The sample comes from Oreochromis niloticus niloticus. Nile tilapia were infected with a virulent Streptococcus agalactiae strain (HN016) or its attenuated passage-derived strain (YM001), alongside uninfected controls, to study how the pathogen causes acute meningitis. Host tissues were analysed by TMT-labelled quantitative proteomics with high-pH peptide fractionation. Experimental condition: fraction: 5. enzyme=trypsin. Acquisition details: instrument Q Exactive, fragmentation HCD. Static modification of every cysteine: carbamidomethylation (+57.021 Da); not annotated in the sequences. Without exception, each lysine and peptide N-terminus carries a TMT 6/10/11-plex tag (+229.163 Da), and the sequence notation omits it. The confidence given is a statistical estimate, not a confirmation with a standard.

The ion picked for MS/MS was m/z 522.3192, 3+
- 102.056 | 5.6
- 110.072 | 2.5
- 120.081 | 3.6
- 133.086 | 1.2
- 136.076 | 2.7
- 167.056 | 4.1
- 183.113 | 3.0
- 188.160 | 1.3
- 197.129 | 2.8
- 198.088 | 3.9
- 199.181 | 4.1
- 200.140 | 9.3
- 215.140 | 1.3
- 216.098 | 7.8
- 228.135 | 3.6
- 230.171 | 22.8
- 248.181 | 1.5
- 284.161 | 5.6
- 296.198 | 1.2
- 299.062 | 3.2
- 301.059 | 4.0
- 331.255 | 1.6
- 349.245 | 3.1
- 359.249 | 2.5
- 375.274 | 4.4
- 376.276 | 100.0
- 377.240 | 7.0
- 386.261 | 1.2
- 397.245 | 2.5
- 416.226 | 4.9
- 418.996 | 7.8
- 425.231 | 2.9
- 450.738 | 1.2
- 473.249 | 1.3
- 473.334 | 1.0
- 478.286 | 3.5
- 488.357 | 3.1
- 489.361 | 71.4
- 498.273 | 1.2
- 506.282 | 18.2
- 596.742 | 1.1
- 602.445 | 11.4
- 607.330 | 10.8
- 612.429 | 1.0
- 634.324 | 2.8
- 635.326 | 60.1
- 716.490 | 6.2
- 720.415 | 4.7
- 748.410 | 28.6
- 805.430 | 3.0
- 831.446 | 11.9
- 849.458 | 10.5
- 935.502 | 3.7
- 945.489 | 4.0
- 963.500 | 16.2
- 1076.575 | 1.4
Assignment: FEELTNLIK
Estimated probability: 99%
Not ruled out: none
Calculated monoisotopic mass: 1563.9278 Da
Mass error: +5.1 ppm
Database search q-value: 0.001
Species: Oreochromis niloticus
Ions assigned: {"y1": 376.28, "y2": 489.36, "y3": 602.45, "y4": 716.49, "b1": 377.24, "b2": 506.28, "b3": 635.33, "b4": 748.41, "b5": 849.46, "b6": 963.50, "y1-17": 359.25, "b5-18": 831.45, "b6-18": 945.49, "a1": 349.25, "a2": 478.29, "a3": 607.33, "a4": 720.42, "a6": 935.50, "internal LT-18": 197.13, "internal TN-18": 198.09, "internal NL-28": 200.14, "internal LT": 215.14, "internal TN": 216.10, "internal NL": 228.14, "immonium E": 102.06, "immonium F": 120.08, "intact tag": 230.17}